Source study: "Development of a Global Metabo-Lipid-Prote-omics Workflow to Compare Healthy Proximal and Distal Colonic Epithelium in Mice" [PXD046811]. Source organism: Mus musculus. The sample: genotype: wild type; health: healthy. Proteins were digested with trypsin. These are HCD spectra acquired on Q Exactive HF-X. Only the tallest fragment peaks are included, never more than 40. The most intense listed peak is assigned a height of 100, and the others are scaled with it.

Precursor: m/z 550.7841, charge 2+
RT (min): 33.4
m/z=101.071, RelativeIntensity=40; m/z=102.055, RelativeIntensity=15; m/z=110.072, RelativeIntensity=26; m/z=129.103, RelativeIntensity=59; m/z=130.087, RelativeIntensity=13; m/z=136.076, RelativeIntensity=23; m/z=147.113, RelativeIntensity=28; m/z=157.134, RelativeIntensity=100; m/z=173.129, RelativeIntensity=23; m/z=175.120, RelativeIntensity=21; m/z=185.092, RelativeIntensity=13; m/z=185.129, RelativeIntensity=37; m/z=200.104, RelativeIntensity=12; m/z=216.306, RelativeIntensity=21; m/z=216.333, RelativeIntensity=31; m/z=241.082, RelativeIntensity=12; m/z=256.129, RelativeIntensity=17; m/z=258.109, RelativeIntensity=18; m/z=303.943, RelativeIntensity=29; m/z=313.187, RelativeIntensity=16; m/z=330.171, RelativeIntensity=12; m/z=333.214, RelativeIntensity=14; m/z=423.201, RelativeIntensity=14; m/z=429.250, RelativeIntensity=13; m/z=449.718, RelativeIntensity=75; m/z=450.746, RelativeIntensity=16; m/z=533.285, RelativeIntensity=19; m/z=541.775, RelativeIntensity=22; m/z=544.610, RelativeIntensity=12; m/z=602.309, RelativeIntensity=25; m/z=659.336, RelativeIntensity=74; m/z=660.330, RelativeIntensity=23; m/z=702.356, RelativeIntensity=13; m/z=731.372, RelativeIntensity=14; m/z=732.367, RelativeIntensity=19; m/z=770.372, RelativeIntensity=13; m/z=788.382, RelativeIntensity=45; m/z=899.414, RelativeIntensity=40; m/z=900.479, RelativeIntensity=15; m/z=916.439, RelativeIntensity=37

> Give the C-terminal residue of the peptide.
Lysine, i.e. K.

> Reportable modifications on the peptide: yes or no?
The answer is no.

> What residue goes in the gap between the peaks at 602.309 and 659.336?
The gap comes to 57.027. The residue that fits is glycine (G), residue mass 57.021.

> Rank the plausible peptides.
- AIQEGPGDSVK | confident

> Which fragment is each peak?
imm. Q	101.071
imm. E	102.055
y(1)-H2O	129.103
y(1)-NH3	130.087
y(1)	147.113
a(2)	157.134
b(2)	185.129
internal QE	258.109
b(3)	313.187
y(7)++	330.171
y(3)	333.214
y(9)-H2O++	449.718
precursor-H2O++	541.775
y(6)	602.309
y(7)	659.336
y(8)-H2O	770.372
y(8)	788.382
y(9)-NH3	899.414
y(9)	916.439

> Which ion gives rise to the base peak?
The signal at m/z 157.134 is annotated a(2): the first 2 residues (AI), charge 1+, minus CO.